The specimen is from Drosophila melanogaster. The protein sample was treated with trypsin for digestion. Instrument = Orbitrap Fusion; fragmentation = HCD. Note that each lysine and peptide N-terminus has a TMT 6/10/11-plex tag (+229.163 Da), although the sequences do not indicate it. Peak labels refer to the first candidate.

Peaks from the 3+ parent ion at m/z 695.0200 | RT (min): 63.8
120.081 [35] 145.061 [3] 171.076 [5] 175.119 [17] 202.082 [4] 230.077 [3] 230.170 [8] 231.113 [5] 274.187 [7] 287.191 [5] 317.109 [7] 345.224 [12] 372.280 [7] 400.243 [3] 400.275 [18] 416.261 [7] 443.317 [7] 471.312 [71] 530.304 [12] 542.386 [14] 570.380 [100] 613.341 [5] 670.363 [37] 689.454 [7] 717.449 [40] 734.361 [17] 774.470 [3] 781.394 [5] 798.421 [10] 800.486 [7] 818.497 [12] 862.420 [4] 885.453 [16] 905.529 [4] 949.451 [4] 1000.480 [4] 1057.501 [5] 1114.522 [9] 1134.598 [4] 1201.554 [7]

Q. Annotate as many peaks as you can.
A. 120.081: immonium F, 145.061: internal-SG, 175.119: y1, 202.082: internal-SGG, 230.077: internal-GGD, 230.170: cleaved tag, 274.187: y2, 287.191: b1, 317.109: internal-SGGD, 345.224: y3, 372.280: a2, 400.275: b2, 416.261: y4, 443.317: a3, 471.312: b3, 530.304: y5, 542.386: a4, 570.380: b4, 613.341: y6-64, 670.363: y7-64, 689.454: a5, 717.449: b5, 734.361: y7, 798.421: y8-64, 800.486: b6-18, 818.497: b6, 862.420: y8, 885.453: y9-64, 905.529: b7, 949.451: y9, 1000.480: y10-64, 1057.501: y11-64, 1114.522: y12-64, 1134.598: b10, 1201.554: y13-64

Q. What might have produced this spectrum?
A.
1. GLAVFTSGGDSQGM(ox)NAAVR, 99%